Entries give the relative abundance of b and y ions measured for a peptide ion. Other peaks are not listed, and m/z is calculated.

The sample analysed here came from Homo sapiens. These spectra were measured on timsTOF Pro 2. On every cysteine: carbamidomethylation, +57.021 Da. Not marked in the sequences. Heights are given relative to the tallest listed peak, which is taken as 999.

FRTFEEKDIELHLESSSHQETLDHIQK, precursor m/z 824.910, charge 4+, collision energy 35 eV
mz: 525.314, int: 901 y4
mz: 753.425, int: 341 y6
mz: 773.388, int: 999 b12++
mz: 829.930, int: 690 b13++
mz: 983.516, int: 422 y8
mz: 1066.024, int: 609 y18++
mz: 1111.574, int: 609 y9
mz: 1180.080, int: 73 y20++
mz: 1272.604, int: 950 b21++
mz: 1545.770, int: 601 b12

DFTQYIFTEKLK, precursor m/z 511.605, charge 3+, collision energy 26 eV
mz: 260.197, int: 500 y2
mz: 364.150, int: 668 b3
mz: 517.334, int: 602 y4
mz: 521.303, int: 999 y8++
mz: 618.382, int: 746 y5
mz: 635.856, int: 837 y10++
mz: 655.272, int: 415 b5
mz: 765.451, int: 692 y6
mz: 878.535, int: 596 y7
mz: 1016.472, int: 325 b8
mz: 1041.598, int: 433 y8

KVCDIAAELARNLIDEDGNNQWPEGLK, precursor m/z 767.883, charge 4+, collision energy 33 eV
mz: 317.218, int: 320 y3
mz: 446.261, int: 686 y4
mz: 503.228, int: 412 b4
mz: 543.314, int: 480 y5
mz: 616.312, int: 496 b5
mz: 687.349, int: 564 b6
mz: 727.893, int: 564 b13++
mz: 729.393, int: 999 y6
mz: 758.387, int: 488 b7
mz: 784.435, int: 976 b14++
mz: 841.948, int: 907 b15++
mz: 857.452, int: 892 y7
mz: 906.470, int: 656 b16++
mz: 963.983, int: 953 b17++
mz: 971.495, int: 404 y8
mz: 1106.537, int: 442 b20++
mz: 1170.566, int: 602 b21++

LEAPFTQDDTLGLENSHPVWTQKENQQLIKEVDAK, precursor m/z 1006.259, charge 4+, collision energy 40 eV
mz: 218.150, int: 961 y2
mz: 243.134, int: 863 b2
mz: 314.171, int: 999 b3
mz: 333.177, int: 855 y3
mz: 558.292, int: 885 b5
mz: 659.340, int: 462 b6
mz: 689.383, int: 772 y6
mz: 902.425, int: 409 b8

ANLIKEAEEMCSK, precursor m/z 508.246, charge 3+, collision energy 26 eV
mz: 299.171, int: 809 b3
mz: 394.175, int: 578 y3
mz: 412.255, int: 143 b4
mz: 525.216, int: 999 y4
mz: 556.242, int: 802 y9++
mz: 612.784, int: 619 y10++
mz: 654.259, int: 564 y5
mz: 669.326, int: 795 y11++
mz: 669.393, int: 489 b6
mz: 726.347, int: 564 y12++
mz: 740.430, int: 856 b7
mz: 783.301, int: 435 y6
mz: 854.338, int: 557 y7
mz: 869.473, int: 156 b8
mz: 983.381, int: 625 y8
mz: 1111.476, int: 245 y9
mz: 1224.560, int: 374 y10

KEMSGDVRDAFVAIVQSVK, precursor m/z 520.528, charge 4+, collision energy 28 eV
mz: 333.213, int: 344 y3
mz: 337.216, int: 347 y6++
mz: 461.272, int: 336 y4
mz: 509.735, int: 504 b9++
mz: 533.239, int: 137 b5
mz: 545.253, int: 416 b10++
mz: 560.340, int: 999 y5
mz: 618.788, int: 879 b11++
mz: 648.266, int: 595 b6
mz: 668.322, int: 410 b12++
mz: 673.424, int: 760 y6
mz: 703.840, int: 524 b13++
mz: 744.461, int: 925 y7
mz: 760.382, int: 307 b14++
mz: 809.917, int: 270 b15++
mz: 843.530, int: 142 y8
mz: 1018.462, int: 213 b9
mz: 1089.499, int: 94 b10
mz: 1236.568, int: 179 b11

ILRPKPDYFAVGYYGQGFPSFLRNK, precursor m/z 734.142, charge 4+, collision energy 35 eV
mz: 382.724, int: 777 y6++
mz: 383.277, int: 611 b3
mz: 410.756, int: 710 b7++
mz: 431.251, int: 999 y7++
mz: 530.341, int: 587 y4
mz: 533.296, int: 649 y9++
mz: 565.821, int: 388 b9++
mz: 597.325, int: 379 y10++
mz: 601.340, int: 459 b10++
mz: 608.424, int: 109 b5
mz: 625.836, int: 549 y11++
mz: 650.874, int: 436 b11++
mz: 677.409, int: 412 y5
mz: 679.385, int: 563 b12++
mz: 707.367, int: 658 y12++
mz: 760.917, int: 445 b13++
mz: 764.441, int: 341 y6
mz: 788.899, int: 445 y13++
mz: 817.410, int: 568 y14++
mz: 820.504, int: 350 b7
mz: 842.448, int: 459 b14++
mz: 861.494, int: 686 y7
mz: 866.944, int: 445 y15++
mz: 870.959, int: 445 b15++
mz: 902.462, int: 635 y16++
mz: 934.988, int: 346 b16++
mz: 963.499, int: 440 b17++
mz: 983.567, int: 265 b8
mz: 1008.562, int: 232 y8
mz: 1065.584, int: 360 y9
mz: 1130.636, int: 156 b9
mz: 1201.673, int: 284 b10
mz: 1300.741, int: 90 b11

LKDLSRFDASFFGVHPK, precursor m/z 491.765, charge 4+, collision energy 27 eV
mz: 244.166, int: 986 y2
mz: 342.695, int: 791 y6++
mz: 381.224, int: 558 y3
mz: 480.293, int: 649 y4
mz: 488.267, int: 545 b8++
mz: 523.785, int: 642 b9++
mz: 537.314, int: 999 y5
mz: 567.301, int: 753 b10++
mz: 640.835, int: 668 b11++
mz: 684.383, int: 934 y6
mz: 713.430, int: 415 b6
mz: 742.880, int: 661 b13++
mz: 747.878, int: 811 y13++
mz: 804.420, int: 642 y14++
mz: 831.451, int: 260 y7
mz: 861.934, int: 616 y15++
mz: 918.483, int: 435 y8
mz: 989.520, int: 363 y9
mz: 1133.595, int: 441 b10
mz: 1484.753, int: 311 b13

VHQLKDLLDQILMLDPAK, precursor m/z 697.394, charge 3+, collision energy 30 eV
mz: 237.135, int: 748 b2
mz: 315.203, int: 731 y3
mz: 543.314, int: 653 y5
mz: 595.830, int: 999 b10++
mz: 652.372, int: 206 b11++
mz: 674.354, int: 491 y6
mz: 708.914, int: 519 b12++
mz: 721.399, int: 340 b6
mz: 774.434, int: 636 b13++
mz: 787.438, int: 407 y7
mz: 806.953, int: 447 y14++
mz: 888.490, int: 424 b15++
mz: 900.522, int: 363 y8
mz: 927.524, int: 402 y16++
mz: 947.567, int: 363 b8
mz: 1062.594, int: 195 b9
mz: 1190.653, int: 246 b10

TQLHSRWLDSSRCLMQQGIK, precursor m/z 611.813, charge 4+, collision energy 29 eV
mz: 317.218, int: 622 y3
mz: 343.198, int: 822 b3
mz: 362.198, int: 999 b6++
mz: 511.780, int: 771 b8++
mz: 573.336, int: 234 y5
mz: 612.810, int: 697 b10++
mz: 654.332, int: 497 y11++
mz: 656.326, int: 748 b11++
mz: 704.376, int: 320 y6
mz: 711.845, int: 137 y12++
mz: 723.390, int: 354 b6
mz: 768.387, int: 754 y13++
mz: 814.392, int: 177 b13++
mz: 909.469, int: 702 b7
mz: 936.454, int: 605 b15++

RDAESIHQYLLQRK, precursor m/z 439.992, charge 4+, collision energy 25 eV
mz: 343.172, int: 355 b3
mz: 405.199, int: 372 b7++
mz: 431.272, int: 351 y3
mz: 469.228, int: 999 b8++
mz: 472.215, int: 295 b4
mz: 474.785, int: 341 y7++
mz: 543.314, int: 320 y8++
mz: 544.357, int: 785 y4
mz: 550.760, int: 468 b9++
mz: 559.247, int: 384 b5
mz: 607.302, int: 430 b10++
mz: 643.372, int: 223 y10++
mz: 657.441, int: 235 y5
mz: 663.844, int: 293 b11++
mz: 672.331, int: 252 b6
mz: 809.390, int: 461 b7
mz: 820.504, int: 192 y6
mz: 937.449, int: 166 b8
mz: 948.562, int: 180 y7
mz: 1085.621, int: 132 y8